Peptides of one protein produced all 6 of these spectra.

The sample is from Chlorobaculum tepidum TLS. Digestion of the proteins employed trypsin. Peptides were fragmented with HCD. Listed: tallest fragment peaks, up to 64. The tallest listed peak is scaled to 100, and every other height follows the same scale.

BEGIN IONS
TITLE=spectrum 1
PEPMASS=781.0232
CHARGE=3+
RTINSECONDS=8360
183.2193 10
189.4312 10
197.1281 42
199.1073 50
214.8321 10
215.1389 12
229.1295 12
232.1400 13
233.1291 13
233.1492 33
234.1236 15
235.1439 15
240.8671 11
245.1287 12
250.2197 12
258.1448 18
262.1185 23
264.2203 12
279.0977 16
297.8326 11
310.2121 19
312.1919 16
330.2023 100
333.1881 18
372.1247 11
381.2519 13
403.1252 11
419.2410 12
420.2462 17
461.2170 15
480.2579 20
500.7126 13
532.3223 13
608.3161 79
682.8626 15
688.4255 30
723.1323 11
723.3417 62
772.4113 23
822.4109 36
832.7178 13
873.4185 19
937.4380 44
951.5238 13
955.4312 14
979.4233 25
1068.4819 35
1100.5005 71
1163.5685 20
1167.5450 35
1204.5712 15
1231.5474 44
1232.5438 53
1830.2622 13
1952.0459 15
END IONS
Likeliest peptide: NFAAGM(+15.99)SGGVAYVYDVDGAFTGR (99%)
Identified fragments:
232.1400,y_2
234.1236,a_2
262.1185,b_2
333.1881,y_3
461.2170,b_5
480.2579,y_4
608.3161,y_6
723.3417,y_7
822.4109,y_8
937.4380,y_9
979.4233,b_11
1100.5005,y_10

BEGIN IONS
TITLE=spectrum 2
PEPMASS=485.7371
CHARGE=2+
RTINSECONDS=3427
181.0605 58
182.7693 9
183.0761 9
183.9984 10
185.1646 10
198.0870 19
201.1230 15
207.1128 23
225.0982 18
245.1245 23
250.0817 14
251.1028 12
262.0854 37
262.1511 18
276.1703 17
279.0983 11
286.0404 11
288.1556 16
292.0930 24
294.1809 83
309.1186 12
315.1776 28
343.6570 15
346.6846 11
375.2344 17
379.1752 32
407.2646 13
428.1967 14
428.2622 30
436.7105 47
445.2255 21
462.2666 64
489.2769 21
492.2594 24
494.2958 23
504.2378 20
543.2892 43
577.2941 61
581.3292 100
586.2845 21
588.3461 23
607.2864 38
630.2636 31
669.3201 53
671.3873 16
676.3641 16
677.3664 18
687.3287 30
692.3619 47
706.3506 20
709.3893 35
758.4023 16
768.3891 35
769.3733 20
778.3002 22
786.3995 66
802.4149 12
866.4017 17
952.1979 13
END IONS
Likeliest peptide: NM(+15.99)QSSIFK (99%)
Identified fragments:
198.0870,b_2-CH4SO
262.0854,b_2
276.1703,y_2-H2O
288.1556,SSI internal
294.1809,y_2
346.6846,y_6-NH3²⁺
407.2646,y_3
494.2958,y_4
581.3292,y_5
692.3619,y_6-NH3
709.3893,y_6
Looks chimeric with: FSHGGSGM(+15.99)VDSISR/3 at m/z 484.89, with y_2 262.1511, y_3 375.2344, y_4 462.2666, y_5 577.2941, b_7 630.2636, y_6 676.3641

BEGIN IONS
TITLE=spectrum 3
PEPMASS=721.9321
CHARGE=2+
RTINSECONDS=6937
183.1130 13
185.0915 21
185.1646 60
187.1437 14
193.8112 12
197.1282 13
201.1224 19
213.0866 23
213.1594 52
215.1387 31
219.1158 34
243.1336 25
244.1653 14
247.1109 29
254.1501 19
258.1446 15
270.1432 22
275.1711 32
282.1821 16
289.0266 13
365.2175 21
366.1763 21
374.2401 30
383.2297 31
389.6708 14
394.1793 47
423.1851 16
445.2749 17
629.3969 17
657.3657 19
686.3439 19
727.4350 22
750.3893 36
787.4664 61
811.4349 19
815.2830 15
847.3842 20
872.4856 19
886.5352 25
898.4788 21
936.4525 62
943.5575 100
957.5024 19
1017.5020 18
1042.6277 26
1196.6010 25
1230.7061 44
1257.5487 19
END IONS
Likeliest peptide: LVSTVGVGTIAAGVAK (98%)
Identified fragments:
185.1646,a_2
201.1224,y_2-NH3
213.1594,b_2
258.1446,TVG internal
282.1821,b_3-H2O
374.2401,y_4
383.2297,b_4-H2O
445.2749,y_5
629.3969,y_7
787.4664,y_9
886.5352,y_10
943.5575,y_11
1042.6277,y_12
1230.7061,y_14

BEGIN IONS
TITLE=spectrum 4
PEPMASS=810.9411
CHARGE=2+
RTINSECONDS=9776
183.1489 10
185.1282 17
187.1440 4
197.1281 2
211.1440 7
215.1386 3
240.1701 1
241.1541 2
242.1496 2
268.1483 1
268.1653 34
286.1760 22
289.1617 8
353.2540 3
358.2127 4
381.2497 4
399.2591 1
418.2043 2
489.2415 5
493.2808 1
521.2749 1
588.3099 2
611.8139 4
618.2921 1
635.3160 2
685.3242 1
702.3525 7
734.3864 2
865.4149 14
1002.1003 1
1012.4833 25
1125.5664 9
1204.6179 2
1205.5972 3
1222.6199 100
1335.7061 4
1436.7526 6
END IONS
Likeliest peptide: AITLPIFYNVAEGGR (99%)
Identified fragments:
183.1489,LP-CO internal
185.1282,b_2
187.1440,IT-CO internal
197.1281,IT-H2O internal
211.1440,LP internal
215.1386,IT internal
268.1653,b_3-H2O
286.1760,b_3
289.1617,y_3
358.2127,PIF internal
381.2497,b_4-H2O
399.2591,b_4
418.2043,y_4
489.2415,y_5
521.2749,PIFY internal
588.3099,y_6
611.8139,y_11²⁺
635.3160,PIFYN internal
685.3242,y_7-NH3
702.3525,y_7
734.3864,PIFYNV internal
865.4149,y_8
1012.4833,y_9
1125.5664,y_10
1204.6179,y_11-H2O
1205.5972,y_11-NH3
1222.6199,y_11
1335.7061,y_12
1436.7526,y_13

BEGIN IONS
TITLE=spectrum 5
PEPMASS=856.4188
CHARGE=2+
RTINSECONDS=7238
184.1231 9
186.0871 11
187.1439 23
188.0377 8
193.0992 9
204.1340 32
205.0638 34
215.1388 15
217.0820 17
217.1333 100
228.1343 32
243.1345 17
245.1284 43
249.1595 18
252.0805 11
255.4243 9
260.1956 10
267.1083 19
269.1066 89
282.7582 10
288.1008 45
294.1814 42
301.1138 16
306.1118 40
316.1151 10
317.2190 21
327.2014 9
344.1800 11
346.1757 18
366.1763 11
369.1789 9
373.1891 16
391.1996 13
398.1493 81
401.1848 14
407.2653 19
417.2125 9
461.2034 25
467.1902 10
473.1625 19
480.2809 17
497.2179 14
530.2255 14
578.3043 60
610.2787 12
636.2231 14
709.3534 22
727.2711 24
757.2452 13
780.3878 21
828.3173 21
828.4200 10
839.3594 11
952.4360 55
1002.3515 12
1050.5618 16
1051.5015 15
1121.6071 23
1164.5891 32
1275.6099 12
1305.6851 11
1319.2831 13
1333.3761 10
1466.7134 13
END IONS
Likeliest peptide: GM(+15.99)TIELVGDANDYIGK (90%)
Identified fragments:
204.1340,y_2
205.0638,b_2
288.1008,b_3-H2O
301.1138,DAN internal
306.1118,b_3
317.2190,y_3
344.1800,TIE internal
401.1848,b_4-H2O
480.2809,y_4
530.2255,b_5-H2O
709.3534,y_6
780.3878,y_7
952.4360,y_9
1051.5015,y_10
1164.5891,y_11
1275.6099,y_12-H2O

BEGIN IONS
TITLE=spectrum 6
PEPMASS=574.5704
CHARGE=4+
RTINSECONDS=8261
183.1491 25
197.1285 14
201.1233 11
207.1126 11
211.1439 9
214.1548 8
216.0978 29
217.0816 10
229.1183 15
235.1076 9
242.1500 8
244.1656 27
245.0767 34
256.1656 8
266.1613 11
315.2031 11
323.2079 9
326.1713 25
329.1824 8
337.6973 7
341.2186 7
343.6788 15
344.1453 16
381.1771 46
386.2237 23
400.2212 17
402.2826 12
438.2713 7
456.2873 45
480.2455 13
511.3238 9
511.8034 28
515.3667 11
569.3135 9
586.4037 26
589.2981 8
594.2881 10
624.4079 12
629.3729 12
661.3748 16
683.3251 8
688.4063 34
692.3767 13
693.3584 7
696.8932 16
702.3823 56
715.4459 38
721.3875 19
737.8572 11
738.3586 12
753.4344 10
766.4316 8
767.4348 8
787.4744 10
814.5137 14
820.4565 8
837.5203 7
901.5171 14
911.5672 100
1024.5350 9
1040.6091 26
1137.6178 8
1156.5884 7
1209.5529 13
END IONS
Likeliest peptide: FSEKPIPIDEVEPVEAIVKR (99%)
Identified fragments:
207.1126,a_2
235.1076,b_2
326.1713,PID internal
344.1453,DEV internal
400.2212,b_7²⁺
402.2826,y_3
456.2873,y_8²⁺
511.8034,y_9-H2O²⁺
515.3667,y_4
586.4037,y_5
589.2981,b_5
683.3251,PIDEVE internal
692.3767,y_12²⁺
702.3823,b_6
715.4459,y_6
814.5137,y_7
911.5672,y_8
1040.6091,y_9
1156.5884,b_10

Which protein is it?
Glutamate synthase [NADPH] large chain (gltB, Q8KFC6).